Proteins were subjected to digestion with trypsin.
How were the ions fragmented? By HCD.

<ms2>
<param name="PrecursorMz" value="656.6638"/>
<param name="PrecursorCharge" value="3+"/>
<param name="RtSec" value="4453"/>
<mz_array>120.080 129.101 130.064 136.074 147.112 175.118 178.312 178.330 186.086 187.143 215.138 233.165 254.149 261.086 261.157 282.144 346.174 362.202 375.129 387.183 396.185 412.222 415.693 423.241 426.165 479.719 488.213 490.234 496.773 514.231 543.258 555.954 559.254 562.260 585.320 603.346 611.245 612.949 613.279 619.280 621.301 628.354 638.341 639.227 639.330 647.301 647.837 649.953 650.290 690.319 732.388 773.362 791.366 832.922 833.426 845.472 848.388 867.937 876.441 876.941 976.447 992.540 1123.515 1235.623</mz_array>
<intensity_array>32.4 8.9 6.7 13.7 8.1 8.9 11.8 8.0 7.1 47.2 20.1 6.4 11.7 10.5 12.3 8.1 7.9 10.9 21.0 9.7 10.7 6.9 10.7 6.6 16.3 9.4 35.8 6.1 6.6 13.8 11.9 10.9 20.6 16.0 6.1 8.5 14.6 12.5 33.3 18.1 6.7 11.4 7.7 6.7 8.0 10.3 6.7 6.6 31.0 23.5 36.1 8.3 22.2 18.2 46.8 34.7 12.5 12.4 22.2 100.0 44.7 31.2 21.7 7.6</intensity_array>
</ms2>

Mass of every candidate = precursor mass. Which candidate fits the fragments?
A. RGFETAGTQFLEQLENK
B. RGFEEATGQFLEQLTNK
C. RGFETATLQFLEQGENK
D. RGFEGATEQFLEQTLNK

B, which is RGFEEATGQFLEQLTNK. The b and y ions that match come to 3 for A, 18 for B, 4 for C and 13 for D.

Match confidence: secure
Peak identities: 147.11: y1, 261.16: y2, 362.20: y3, 603.35: y5, 732.39: y6, 845.47: y7, 423.24: y7^2+, 992.54: y8, 496.77: y8^2+, 490.23: b4, 619.28: b5, 690.32: b6, 791.37: b7, 396.19: b7^2+, 848.39: b8, 976.45: b9, 1123.52: b10, 562.26: b10^2+, 129.10: y1-18, 773.36: b7-18, 387.18: b7-18^2+, 415.69: b8-18^2+, 479.72: b9-18^2+, 120.08: immonium F